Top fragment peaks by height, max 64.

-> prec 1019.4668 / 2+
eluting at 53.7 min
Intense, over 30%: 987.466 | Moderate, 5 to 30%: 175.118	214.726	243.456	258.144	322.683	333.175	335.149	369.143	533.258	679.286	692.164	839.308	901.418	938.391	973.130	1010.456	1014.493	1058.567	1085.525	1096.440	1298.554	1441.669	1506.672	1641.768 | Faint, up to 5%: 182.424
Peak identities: y3 333.175; y5 533.258; b7 901.418; b8 1014.493; b9 1085.525; y2-H2O 258.144; b13-CH4SO 1441.669; precursor-CH4SO^2 987.466; precursor-H2O^2 1010.456
Assignment: LC(+57.02)RVEQDLAM(+15.99)GTDAEGEK (prob. 0.90)
Formula: C81H136N24O33S2; Monoisotopic mass: 2036.9143 Da; Precursor mass error: +2.3 ppm; Share of listed intensity explained: 56%; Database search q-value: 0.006

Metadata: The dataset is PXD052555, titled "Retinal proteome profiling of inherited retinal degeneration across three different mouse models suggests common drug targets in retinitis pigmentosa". Origin (species): Mus musculus. Conditions of this sample: material: retina; genotype: wild type; health: healthy; time: postnatal day 38; setting: dark rearing to postnatal day 28, then cyclic light rearing for 9 days; sex: female. Proteolysis: trypsin. The instrument was Q Exactive, and the fragmentation method was HCD.